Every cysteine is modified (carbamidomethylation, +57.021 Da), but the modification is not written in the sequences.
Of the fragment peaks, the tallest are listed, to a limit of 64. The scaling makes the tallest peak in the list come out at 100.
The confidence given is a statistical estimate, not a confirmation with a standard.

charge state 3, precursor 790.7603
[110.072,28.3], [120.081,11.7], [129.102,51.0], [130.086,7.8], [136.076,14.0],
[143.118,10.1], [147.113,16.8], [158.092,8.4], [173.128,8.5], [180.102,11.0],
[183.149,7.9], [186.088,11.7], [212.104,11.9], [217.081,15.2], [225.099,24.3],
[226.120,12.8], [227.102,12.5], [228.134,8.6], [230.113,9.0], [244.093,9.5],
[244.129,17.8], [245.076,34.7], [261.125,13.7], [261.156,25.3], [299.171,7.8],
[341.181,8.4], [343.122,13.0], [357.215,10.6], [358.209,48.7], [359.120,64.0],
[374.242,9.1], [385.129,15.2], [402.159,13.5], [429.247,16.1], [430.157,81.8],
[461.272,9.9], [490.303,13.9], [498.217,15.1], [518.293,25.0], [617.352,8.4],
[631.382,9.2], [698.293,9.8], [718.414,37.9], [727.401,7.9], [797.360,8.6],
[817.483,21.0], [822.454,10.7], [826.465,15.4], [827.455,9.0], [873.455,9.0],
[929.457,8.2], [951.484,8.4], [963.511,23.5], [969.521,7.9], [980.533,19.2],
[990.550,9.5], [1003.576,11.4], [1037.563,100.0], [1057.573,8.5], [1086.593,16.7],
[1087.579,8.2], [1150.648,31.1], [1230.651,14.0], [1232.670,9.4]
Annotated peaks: y1 +K 147.113 | y2 +N 261.156 | y3 +P 358.209 | y4 +A 429.247 | y7 +AQV 727.401 | y10 +PYV 1086.593 | y12 +GS 1230.651 | b2 +KD 244.129 | b3 +L 357.215 | b9 1003.576 | y1-H2O 129.102 | y1-NH3 130.086 | y3-NH3 341.181 | b2-H2O 226.120 | b2-NH3 227.102 | int. VAQ 299.171 | int. LLF 374.242 | H immonium 110.072 | F immonium 120.081 | Y immonium 136.076
Shortlist: {"KDLLFIMAAHGSPYVAQVAPNK": 0.99}
Modifications: none
Share of listed intensity explained: 30%
Bond coverage: 10 of 21
Protein: Pyruvate flavodoxin oxidoreductase subunit beta (porB, A0AAI8ML96)
Position in protein: 176-197
Observed mass: 2369.259 Da
Order not shown by the fragments: K1-D2, L4-A9, G11-S12, P13-V15, A16-V18

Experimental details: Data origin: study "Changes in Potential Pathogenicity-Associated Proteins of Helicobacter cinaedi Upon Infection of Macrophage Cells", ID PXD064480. Sample origin: Helicobacter cinaedi CCUG 18818 = ATCC BAA-847. Proteome of Helicobacter cinaedi strain BAA-847 was profiled under standard culture conditions and after 24 h infection of M1-type macrophages derived from donor blood, to find proteins linked to pathogenicity and foam cell formation. Sample conditions: strain: ATCC BAA-847. Digest: trypsin. Acquired on Q Exactive HF.